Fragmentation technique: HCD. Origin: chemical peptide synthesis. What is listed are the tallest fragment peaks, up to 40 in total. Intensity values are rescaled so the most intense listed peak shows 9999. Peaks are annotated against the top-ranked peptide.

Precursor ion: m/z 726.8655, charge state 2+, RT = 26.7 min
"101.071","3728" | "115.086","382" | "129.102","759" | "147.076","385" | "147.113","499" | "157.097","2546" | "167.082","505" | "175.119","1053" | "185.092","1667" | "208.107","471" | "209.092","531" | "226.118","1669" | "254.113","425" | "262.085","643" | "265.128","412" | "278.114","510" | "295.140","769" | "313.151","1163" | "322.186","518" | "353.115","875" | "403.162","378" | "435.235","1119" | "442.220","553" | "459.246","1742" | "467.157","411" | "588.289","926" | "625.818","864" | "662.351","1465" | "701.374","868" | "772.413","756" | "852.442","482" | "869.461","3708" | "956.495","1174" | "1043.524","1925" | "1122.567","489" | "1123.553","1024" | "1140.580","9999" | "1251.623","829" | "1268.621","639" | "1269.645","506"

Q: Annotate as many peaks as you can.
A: y1 +R = 175.119, y2 +F = 322.186, y3 +H = 459.246, y4 +E = 588.289, y5 +L = 701.374, y6 +A = 772.413, y7 +P = 869.461, y7++ = 435.235, y8 +S = 956.495, y9 +S = 1043.524, y10 +P = 1140.580, b2 +SP = 185.092, b3 +Q = 313.151, y3-NH3 = 442.220, y7-NH3 = 852.442, y10-H2O = 1122.567, y10-NH3 = 1123.553, y11-NH3 = 1251.623, y11-H2O++ = 625.818, b2-H2O = 167.082, b3-H2O = 295.140, a2 = 157.097, int. PQ = 226.118, imm. Q = 101.071

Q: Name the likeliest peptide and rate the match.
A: SPQPSSPALEHFR 99%

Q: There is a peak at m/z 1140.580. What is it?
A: m/z 1140.580 is due to y10, that is, the last 10 residues (PSSPALEHFR), charge 1+.

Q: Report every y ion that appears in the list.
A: y1, y2, y3, y4, y5, y6, y7, y8, y9 and y10.